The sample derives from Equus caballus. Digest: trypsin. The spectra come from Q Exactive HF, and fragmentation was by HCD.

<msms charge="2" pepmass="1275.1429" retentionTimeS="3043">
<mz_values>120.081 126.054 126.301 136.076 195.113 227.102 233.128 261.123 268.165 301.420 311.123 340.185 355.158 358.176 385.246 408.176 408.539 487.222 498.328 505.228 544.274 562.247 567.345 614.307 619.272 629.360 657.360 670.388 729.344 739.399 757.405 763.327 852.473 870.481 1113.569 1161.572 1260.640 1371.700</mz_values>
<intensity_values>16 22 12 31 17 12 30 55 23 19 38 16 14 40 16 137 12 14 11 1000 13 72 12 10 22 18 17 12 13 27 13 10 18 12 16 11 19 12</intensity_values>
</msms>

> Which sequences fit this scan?
ATLVLD[Carbamidomethyl]SLQDFQPELFGLPPYE
Probability: 90%
Lower-ranked matches: none close

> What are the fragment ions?
y4 505.228, y3 408.176, PY internal 261.123, PPY internal 358.176, y2 311.123, imm Y 136.076, PY-CO internal 233.128, b7-H2O 739.399, b3-H2O 268.165, b11 1260.640, b8-H2O 852.473, PELFGL internal 657.360, PP internal 195.113, PEL internal 340.185, b4 385.246, b10 1113.569, imm F 120.081, QPE internal 355.158, y4-H2O 487.222, b7 757.405, PELFG internal 544.274, b8 870.481, b12-NH3 1371.700, PE internal 227.102, b6 670.388, b5 498.328, y10 1161.572

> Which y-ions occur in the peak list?
y2, y3, y4 and y10.

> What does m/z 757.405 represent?
m/z 757.405 represents b7, namely the first 7 residues (ATLVLDS), charge 1+.

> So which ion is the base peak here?
Identity of m/z 505.228: y4 - the last 4 residues (PPYE), charge 1+.

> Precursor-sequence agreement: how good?
Error -1.0 ppm vs. calculated m/z 1275.1441.